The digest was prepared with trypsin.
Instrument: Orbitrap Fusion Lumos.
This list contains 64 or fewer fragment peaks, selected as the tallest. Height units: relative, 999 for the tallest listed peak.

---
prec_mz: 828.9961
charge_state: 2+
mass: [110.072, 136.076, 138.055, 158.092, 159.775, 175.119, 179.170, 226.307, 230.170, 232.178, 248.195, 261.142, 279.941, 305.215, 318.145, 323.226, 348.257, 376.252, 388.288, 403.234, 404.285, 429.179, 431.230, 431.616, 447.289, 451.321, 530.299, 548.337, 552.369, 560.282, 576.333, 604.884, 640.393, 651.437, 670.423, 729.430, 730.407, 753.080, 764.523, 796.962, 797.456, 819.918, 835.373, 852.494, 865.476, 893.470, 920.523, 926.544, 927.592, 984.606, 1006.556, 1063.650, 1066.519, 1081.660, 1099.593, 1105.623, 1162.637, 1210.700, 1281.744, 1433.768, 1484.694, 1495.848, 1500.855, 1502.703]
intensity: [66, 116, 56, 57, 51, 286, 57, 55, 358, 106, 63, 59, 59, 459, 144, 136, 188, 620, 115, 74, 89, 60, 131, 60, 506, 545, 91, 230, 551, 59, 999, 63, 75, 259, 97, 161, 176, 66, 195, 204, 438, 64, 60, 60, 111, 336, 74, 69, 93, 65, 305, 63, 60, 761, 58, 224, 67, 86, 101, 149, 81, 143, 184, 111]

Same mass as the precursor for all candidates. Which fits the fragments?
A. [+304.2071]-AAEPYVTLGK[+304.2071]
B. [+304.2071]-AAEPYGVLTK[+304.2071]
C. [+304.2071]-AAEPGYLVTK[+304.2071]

C.

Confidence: 99%
Fragment annotation: 136.076: Imm-Y | 305.215: tag ion | 318.145: int(PGY) | 348.257: a1 | 376.252: b1 | 431.230: int(PGYL) | 447.289: b2 | 451.321: y1 | 530.299: int(PGYLV) | 548.337: a3 | 552.369: y2 | 576.333: b3 | 651.437: y3 | 730.407: b5 | 764.523: y4 | 865.476: a6 | 893.470: b6 | 927.592: y5 | 984.606: y6 | 1006.556: b7 | 1063.650: y7-H2O | 1081.660: y7 | 1105.623: b8 | 1210.700: y8 | 1281.744: y9